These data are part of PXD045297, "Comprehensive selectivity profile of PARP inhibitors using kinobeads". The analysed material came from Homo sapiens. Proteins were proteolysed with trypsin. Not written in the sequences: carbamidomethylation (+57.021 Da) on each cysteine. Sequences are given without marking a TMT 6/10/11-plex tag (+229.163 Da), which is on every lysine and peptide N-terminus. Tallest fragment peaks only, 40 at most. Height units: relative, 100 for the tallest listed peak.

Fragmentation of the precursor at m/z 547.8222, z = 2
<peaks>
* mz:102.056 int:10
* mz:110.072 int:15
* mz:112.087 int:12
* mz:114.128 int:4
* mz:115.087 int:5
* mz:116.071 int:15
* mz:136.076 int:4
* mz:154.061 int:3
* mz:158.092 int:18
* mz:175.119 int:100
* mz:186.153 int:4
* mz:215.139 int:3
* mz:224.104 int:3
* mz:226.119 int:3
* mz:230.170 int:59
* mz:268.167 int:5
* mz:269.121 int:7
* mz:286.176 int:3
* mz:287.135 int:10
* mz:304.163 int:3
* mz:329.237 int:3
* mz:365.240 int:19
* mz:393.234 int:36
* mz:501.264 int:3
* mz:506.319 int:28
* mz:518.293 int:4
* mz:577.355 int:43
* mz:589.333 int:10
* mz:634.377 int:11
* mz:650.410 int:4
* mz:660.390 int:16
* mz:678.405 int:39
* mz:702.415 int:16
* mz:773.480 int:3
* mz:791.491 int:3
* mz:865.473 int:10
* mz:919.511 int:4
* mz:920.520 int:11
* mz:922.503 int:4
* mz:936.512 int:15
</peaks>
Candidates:
* YLATLER [0.98]
Mods: only the fixed ones
Molecular formula: C47[13C]4H84N11[15N]O14
Precursor error: -3.3 ppm
Intensity explained: 81%
Bonds covered: 6 of 6
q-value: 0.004
Protein's organism: Homo sapiens
Order not fixed by the main ion series: none
Peak assignments:
mz,ion
175.119,y1
304.163,y2
518.293,y4
589.333,y5
702.415,y6
393.234,b1
506.319,b2
577.355,b3
678.405,b4
791.491,b5
920.520,b6
158.092,y1-NH3
287.135,y2-NH3
501.264,y4-NH3
660.390,b4-H2O
773.480,b5-H2O
365.240,a1
650.410,a4
215.139,internal TL
268.167,internal LAT-H2O
286.176,internal LAT
102.056,immonium E
112.087,immonium R-NH3
136.076,immonium Y
230.170,cleaved tag